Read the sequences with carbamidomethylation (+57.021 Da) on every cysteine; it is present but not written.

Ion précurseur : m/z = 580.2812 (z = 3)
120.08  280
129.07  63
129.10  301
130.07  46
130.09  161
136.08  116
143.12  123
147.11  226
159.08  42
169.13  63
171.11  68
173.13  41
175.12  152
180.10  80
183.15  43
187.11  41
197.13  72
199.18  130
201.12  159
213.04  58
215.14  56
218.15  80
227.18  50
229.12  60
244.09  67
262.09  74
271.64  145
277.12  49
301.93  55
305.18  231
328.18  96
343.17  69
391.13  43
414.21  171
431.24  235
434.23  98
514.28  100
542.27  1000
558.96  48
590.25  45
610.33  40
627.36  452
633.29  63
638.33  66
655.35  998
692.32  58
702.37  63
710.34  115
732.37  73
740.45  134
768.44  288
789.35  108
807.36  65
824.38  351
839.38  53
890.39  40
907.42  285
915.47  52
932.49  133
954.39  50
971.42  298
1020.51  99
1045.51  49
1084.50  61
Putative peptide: RGEAQLLM[+15.9949]NEFESAK
Reliability: 0.90
Molecular formula: C73H119N21O26S
Calculated monoisotopic mass: 1737.8356 Da
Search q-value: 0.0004
Species: Homo sapiens
Precursor neutral mass: 1737.822 Da
Fragment annotation:
* 120.08 = immonium F
* 129.10 = y(1)-H2O
* 130.09 = y(1)-NH3
* 147.11 = y(1)
* 159.08 = internal SA
* 199.18 = internal LL-CO
* 201.12 = y(2)-NH3
* 218.15 = y(2)
* 227.18 = internal LL
* 244.09 = internal NE
* 262.09 = internal M[+15.9949]N
* 271.64 = b(5)^2+
* 277.12 = internal EF
* 305.18 = y(3)
* 328.18 = b(6)^2+
* 343.17 = b(3)
* 391.13 = internal M[+15.9949]NE
* 414.21 = b(4)
* 434.23 = y(4)
* 514.28 = a(5)
* 542.27 = b(5)
* 627.36 = a(6)
* 638.33 = b(6)-NH3
* 655.35 = b(6)
* 692.32 = y(6)-H2O
* 710.34 = y(6)
* 740.45 = a(7)
* 768.44 = b(7)
* 807.36 = y(7)-NH3
* 824.38 = y(7)
* 907.42 = y(8)-CH4SO
* 915.47 = b(8)
* 954.39 = y(8)-NH3
* 971.42 = y(8)
* 1020.51 = y(9)-CH4SO
* 1084.50 = y(9)

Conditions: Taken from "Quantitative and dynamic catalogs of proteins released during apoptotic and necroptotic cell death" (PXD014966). Organism: Homo sapiens. Sample conditions: treatment: vehicle (DMSO); time: 7 h; method: label-free. Proteins were digested with trypsin. Peptide fragmentation: HCD.